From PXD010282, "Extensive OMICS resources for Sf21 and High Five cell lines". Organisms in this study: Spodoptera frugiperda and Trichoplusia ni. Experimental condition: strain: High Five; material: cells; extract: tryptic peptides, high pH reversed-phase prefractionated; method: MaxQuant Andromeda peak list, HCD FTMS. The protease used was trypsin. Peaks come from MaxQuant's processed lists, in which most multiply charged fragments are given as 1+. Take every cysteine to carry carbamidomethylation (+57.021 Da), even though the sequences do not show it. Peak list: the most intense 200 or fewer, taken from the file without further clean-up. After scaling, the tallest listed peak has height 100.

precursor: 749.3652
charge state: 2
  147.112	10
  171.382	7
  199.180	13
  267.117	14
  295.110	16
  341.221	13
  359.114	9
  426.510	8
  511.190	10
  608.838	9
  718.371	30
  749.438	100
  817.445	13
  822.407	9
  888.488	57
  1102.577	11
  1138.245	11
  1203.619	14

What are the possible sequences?
M[Oxidation]FTDVAVSADLNAK, probability 0.99

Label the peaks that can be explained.
888.488	y9
718.371	y7
295.110	b2
267.117	a2
1203.619	y12
817.445	y8
1102.577	y11
147.112	y1
511.190	b4

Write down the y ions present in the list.
y1, y7, y8, y9, y11 and y12.

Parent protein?
Cullin-2 (LOC118280437, A0A9R0DJH9, Spodoptera frugiperda), residues 498 to 511; it is shared, with other genes numbering 2.